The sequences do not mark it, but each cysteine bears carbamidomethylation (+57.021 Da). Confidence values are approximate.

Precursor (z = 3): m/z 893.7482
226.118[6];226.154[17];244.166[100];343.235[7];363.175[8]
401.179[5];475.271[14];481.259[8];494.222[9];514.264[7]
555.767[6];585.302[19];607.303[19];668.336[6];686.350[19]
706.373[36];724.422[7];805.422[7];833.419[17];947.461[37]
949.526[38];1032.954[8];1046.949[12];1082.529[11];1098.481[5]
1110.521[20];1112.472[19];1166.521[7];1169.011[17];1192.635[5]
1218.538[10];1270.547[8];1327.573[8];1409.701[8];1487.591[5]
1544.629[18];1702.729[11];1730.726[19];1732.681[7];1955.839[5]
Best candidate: RDELATFNYCGCGWPQHMLVPK (very strong)
Formula: C118H175N33O33S3 | Monoisotopic mass: 2678.2192 Da | Error: +1.3 ppm | Matched intensity: 91% | Cleavages seen: 17 of 21 | Neutral mass: 2678.223 Da
Ion assignments:
226.118[6] (internal-PQ);226.154[17] (y2-H2O);244.166[100] (y2);343.235[7] (y3);363.175[8] (?)
401.179[5] (b3);475.271[14] (y8++);481.259[8] (internal-HMLV);494.222[9] (internal-PQHM);514.264[7] (b4)
555.767[6] (b9++);585.302[19] (b5);607.303[19] (internal-PQHML);668.336[6] (b6-H2O);686.350[19] (b6)
706.373[36] (internal-PQHMLV);724.422[7] (y6);805.422[7] (a7);833.419[17] (b7);947.461[37] (b8)
949.526[38] (y8);1032.954[8] (?);1046.949[12] (b17++);1082.529[11] (a9);1098.481[5] (?)
1110.521[20] (b9);1112.472[19] (b18++);1166.521[7] (?);1169.011[17] (b19++);1192.635[5] (y10)
1218.538[10] (b20++);1270.547[8] (b10);1327.573[8] (b11);1409.701[8] (y12);1487.591[5] (?)
1544.629[18] (b13);1702.729[11] (?);1730.726[19] (b14);1732.681[7] (?);1955.839[5] (b16)

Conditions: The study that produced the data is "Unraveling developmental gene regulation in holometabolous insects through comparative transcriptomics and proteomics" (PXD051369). The sample comes from Bombyx mori. Sample details: material: whole animal; time: pupa, day 3 post-pupation; stage: pupa. The proteins were cleaved with trypsin. The peptide ions were fragmented by HCD; the mass spectrometer was Orbitrap Exploris 480.